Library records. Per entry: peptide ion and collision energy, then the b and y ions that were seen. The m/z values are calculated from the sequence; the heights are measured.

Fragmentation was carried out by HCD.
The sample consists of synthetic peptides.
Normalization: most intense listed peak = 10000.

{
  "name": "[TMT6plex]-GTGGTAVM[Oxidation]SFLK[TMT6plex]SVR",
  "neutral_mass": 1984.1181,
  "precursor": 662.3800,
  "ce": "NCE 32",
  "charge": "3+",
  "mass": [175.119, 274.187, 287.192, 361.219, 388.239, 416.284, 489.819, 502.282, 533.335, 603.330, 606.852, 674.367, 691.905, 718.477, 742.429, 770.940, 773.435, 799.450, 812.960, 831.561, 849.974, 856.476, 906.010, 978.630, 1065.662, 1212.697],
  "intensity": [10000, 746, 1343, 1343, 1642, 746, 2986, 597, 1791, 2837, 746, 9253, 746, 1343, 597, 746, 5371, 1343, 1940, 1642, 1194, 2686, 7461, 895, 2837, 1194],
  "annotation": ["y1", "y2", "b1", "y3", "b2", "y5^2", "y6^2", "b4", "y7^2", "b5", "y8^2", "b6", "y10^2", "y4", "y11^2", "y12^2", "b7", "y13^2", "b12^2", "y5", "y14^2", "b13^2", "b14^2", "y6", "y7", "y8"]
}

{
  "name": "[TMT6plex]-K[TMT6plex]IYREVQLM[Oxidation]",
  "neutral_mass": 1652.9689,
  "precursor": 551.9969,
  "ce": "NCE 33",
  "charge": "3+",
  "mass": [166.053, 279.137, 294.218, 350.760, 506.264, 574.863, 624.397, 688.427, 744.969],
  "intensity": [7001, 2999, 1999, 1000, 1000, 1000, 1999, 10000, 1999],
  "annotation": ["y1", "y2", "b1^2", "b2^2", "y4", "b5^2", "b6^2", "b7^2", "b8^2"]
}

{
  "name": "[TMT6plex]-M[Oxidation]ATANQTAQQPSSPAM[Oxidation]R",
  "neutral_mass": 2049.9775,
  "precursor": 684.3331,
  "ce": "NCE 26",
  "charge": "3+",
  "mass": [381.184, 490.244, 549.290, 577.276, 620.328, 664.308, 734.370, 761.361, 862.429, 889.420, 963.477, 1017.478, 1034.514, 1088.515, 1162.572, 1290.631],
  "intensity": [2500, 1899, 500, 600, 700, 600, 900, 10000, 1700, 2000, 1400, 1500, 2200, 500, 900, 900],
  "annotation": ["y7^2", "y4", "b3", "y5", "b4", "y6", "b5", "y7", "b6", "y8", "b7", "y9", "b8", "y10", "b9", "b10"]
}

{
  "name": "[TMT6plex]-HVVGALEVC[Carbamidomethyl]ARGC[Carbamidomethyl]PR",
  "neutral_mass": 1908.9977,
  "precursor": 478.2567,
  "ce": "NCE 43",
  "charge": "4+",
  "mass": [175.119, 184.118, 233.652, 272.172, 311.697, 358.685, 367.229, 432.202, 438.700, 466.298, 488.234, 489.224, 552.755, 565.366, 609.298, 622.387, 645.325, 673.327, 693.424],
  "intensity": [1200, 900, 100, 600, 300, 200, 10000, 200, 200, 2600, 500, 1100, 400, 200, 200, 600, 100, 500, 200],
  "annotation": ["y1", "b1^2", "b2^2", "y2", "b4^2", "y6^2", "b1", "y3", "y7^2", "b2", "y8^2", "y4", "y9^2", "b3", "y10^2", "b4", "y5", "y12^2", "b5"]
}

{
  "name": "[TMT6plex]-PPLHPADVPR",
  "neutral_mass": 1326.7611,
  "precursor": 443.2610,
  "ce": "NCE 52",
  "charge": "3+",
  "mass": [175.119, 272.172, 327.223, 371.240, 424.276, 486.267, 537.360, 557.304, 654.357, 674.419],
  "intensity": [10000, 6221, 4023, 9023, 1830, 1464, 3660, 2561, 1219, 244],
  "annotation": ["y1", "y2", "b1", "y3", "b2", "y4", "b3", "y5", "y6", "b4"]
}

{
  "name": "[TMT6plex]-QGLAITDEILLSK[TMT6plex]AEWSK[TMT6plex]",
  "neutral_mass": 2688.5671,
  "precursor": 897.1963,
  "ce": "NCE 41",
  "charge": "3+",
  "mass": [358.229, 376.276, 415.250, 463.308, 528.334, 599.371, 603.866, 647.382, 649.387, 703.924, 712.456, 778.430, 813.503, 817.008, 849.467, 881.529, 928.530, 956.580, 989.567, 1021.101, 1057.573, 1166.680, 1170.657, 1206.725, 1283.741, 1293.757, 1396.825, 1406.841, 1519.925],
  "intensity": [6099, 3601, 5200, 3401, 7002, 10000, 1100, 1200, 3899, 1300, 4500, 2200, 1100, 400, 2800, 600, 4500, 300, 500, 400, 4500, 500, 2300, 800, 1000, 1400, 400, 700, 300],
  "annotation": ["b1", "y1", "b2", "y2", "b3", "b4", "y6^2", "y7^2", "y3", "y8^2", "b5", "y4", "b6", "y10^2", "y5", "y11^2", "b7", "b14^2", "y13^2", "b15^2", "b8", "y17^2", "b9", "y6", "b10", "y7", "b11", "y8", "y9"]
}

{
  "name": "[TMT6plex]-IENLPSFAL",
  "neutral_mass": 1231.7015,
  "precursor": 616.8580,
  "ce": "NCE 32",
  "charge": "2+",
  "mass": [132.102, 203.139, 343.254, 350.207, 472.297, 534.292, 586.340, 699.424, 796.477, 883.509, 1030.577, 1101.614],
  "intensity": [1000, 2200, 400, 1000, 400, 700, 3999, 10000, 200, 3601, 1100, 400],
  "annotation": ["y1", "y2", "b1", "y3", "b2", "y5", "b3", "b4", "b5", "b6", "b7", "b8"]
}

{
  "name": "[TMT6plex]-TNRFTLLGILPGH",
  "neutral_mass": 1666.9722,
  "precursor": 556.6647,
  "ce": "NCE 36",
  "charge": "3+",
  "mass": [156.077, 213.098, 301.185, 310.151, 423.235, 425.243, 481.785, 538.327, 566.837, 593.341, 601.362, 623.379, 679.922, 728.448, 756.959, 1132.668, 1245.752, 1358.836],
  "intensity": [10000, 2100, 300, 6001, 400, 200, 500, 900, 7998, 100, 200, 8398, 4399, 200, 1200, 1000, 600, 200],
  "annotation": ["y1", "y2", "b3^2", "y3", "y4", "b5^2", "b6^2", "b7^2", "b8^2", "y6", "b3", "b9^2", "b10^2", "b11^2", "b12^2", "b8", "b9", "b10"]
}

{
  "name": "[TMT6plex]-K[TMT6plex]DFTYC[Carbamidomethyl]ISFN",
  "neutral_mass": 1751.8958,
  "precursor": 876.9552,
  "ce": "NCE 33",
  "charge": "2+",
  "mass": [133.061, 280.129, 367.161, 557.321, 587.428, 637.336, 693.878, 702.455, 737.394, 810.928, 849.523, 950.571, 1113.635, 1273.665, 1386.749, 1473.781],
  "intensity": [900, 1000, 300, 1600, 400, 10000, 3899, 900, 5000, 500, 300, 500, 500, 600, 300, 200],
  "annotation": ["y1", "y2", "y3", "b5^2", "b1", "b6^2", "b7^2", "b2", "b8^2", "b9^2", "b3", "b4", "b5", "b6", "b7", "b8"]
}